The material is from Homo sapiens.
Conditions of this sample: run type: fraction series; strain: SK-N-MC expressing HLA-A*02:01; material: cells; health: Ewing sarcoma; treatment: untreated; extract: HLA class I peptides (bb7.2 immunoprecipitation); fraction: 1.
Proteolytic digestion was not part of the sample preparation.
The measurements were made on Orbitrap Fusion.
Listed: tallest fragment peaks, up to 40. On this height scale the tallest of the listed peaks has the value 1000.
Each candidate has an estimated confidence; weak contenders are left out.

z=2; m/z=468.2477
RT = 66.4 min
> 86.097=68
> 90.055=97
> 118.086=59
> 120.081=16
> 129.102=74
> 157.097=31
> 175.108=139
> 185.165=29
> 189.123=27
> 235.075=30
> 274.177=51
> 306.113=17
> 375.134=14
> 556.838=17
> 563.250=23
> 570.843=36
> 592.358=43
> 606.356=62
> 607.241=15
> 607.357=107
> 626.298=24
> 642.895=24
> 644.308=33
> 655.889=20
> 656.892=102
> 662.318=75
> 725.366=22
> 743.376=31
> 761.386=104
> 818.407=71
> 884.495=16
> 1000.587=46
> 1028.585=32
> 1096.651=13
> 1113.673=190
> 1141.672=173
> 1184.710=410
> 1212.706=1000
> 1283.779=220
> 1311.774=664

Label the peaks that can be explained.
118.086 y1; 175.108 y2; 274.177 y3; 235.075 b2; 306.113 b3; 563.250 b6; 662.318 b7; 761.386 b8; 818.407 b9; 157.097 y2-H2O; 375.134 b4-H2O; 644.308 b7-H2O; 743.376 b8-H2O; 86.097 immonium L/I

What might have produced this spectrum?
1. M(ox)SASIGVVGV (99%)